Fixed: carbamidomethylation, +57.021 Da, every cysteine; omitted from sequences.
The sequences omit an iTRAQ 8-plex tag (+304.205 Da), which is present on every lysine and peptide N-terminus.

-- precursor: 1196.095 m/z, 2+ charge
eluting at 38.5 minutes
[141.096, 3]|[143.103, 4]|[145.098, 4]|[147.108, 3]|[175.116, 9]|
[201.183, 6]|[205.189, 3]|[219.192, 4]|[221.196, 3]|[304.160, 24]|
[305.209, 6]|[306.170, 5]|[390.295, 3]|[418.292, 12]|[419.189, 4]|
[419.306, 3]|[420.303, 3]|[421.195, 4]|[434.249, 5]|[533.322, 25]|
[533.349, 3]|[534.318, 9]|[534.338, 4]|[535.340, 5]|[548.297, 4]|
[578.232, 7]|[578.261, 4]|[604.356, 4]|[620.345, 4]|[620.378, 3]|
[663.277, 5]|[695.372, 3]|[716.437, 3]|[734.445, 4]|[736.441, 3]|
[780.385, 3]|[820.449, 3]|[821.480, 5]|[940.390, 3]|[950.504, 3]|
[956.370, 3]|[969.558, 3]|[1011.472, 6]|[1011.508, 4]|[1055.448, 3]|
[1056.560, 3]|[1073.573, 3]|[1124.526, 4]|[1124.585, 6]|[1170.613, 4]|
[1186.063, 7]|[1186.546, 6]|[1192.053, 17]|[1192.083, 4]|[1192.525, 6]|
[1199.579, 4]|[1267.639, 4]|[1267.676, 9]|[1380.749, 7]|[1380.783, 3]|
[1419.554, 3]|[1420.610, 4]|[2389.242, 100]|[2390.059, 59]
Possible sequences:
1. ENFGGSDLPPPPVFTLEDR (good)
Calculated monoisotopic mass: 2390.2061 Da; Backbone bonds with an ion: 10 of 18; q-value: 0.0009; Neutral mass: 2390.175 Da
Ions assigned: y1 (175.116), y3 (419.189), y6 (780.385), y9 (1073.573), y10 (1170.613), y11 (1267.676), y12 (1380.749), b1 (434.249), b2 (548.297), b3 (695.372), b7 (1011.472), tag ion (305.209)

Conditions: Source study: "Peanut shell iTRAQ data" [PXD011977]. This one is from Arachis hypogaea. Sample details: run type: fraction series; material: shell; extract: high-pH reversed-phase peptide fraction; itraq channels: mixed treatment conditions. Proteolysis was carried out with trypsin. Acquired on TripleTOF 5600.